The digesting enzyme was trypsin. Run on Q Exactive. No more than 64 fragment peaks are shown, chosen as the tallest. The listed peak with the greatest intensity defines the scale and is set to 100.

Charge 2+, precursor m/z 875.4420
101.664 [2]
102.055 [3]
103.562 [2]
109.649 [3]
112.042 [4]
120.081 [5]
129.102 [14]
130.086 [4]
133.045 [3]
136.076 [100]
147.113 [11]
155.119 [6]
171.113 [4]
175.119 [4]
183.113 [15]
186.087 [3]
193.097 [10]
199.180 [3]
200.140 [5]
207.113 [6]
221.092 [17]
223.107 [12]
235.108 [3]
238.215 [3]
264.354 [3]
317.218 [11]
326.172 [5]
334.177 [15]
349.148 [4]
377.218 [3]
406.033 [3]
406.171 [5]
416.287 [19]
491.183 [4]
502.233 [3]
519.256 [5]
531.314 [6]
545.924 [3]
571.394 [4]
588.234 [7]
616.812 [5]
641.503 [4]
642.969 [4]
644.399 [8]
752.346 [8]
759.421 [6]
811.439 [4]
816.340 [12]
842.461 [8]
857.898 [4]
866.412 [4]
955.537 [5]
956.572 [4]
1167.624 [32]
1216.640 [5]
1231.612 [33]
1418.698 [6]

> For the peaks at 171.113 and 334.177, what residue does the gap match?
That is a gap of 163.064, so it matches tyrosine (Y) (residue mass 163.063).

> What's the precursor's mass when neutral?
By the relation M = (m/z − 1.00728) × 2, M is 1748.869 Da.

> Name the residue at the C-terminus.
Lysine [K].

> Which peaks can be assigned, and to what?
147.113 y1+ +K, 317.218 y3+ +GI, 416.287 y4+ +V, 531.314 y5+ +D, 644.399 y6+ +L, 759.421 y7+ +D, 171.113 b2+ +IG, 334.177 b3+ +Y, 519.256 b5+ +AN, 129.102 y1-H2O+, 130.086 y1-NH3+, 842.461 y8-CH4SO+, 1167.624 y11-CH4SO+, 502.233 b5-NH3+, 186.087 int AN, 193.097 int GY-CO, 207.113 int YA-CO, 221.092 int GY, 235.108 int YA, 326.172 int PDL, 349.148 int YAN, 406.171 int GYAN, 491.183 int DLM(+15.99)D, 588.234 int PDLM(+15.99)D, 136.076 Imm-Y

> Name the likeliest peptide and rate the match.
IGYANPDLM(+15.99)DLDVGIK, probability 99%

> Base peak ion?
The peak at m/z 136.076 belongs to Imm-Y, i.e. the immonium ion of tyrosine.

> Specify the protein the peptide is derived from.
Major outer sheath protein (TPE_2758, S5ZXI9, Treponema pedis), residues 149 to 164.

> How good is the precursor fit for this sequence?
From the calculated m/z, 875.4400, an error of +2.3 ppm follows.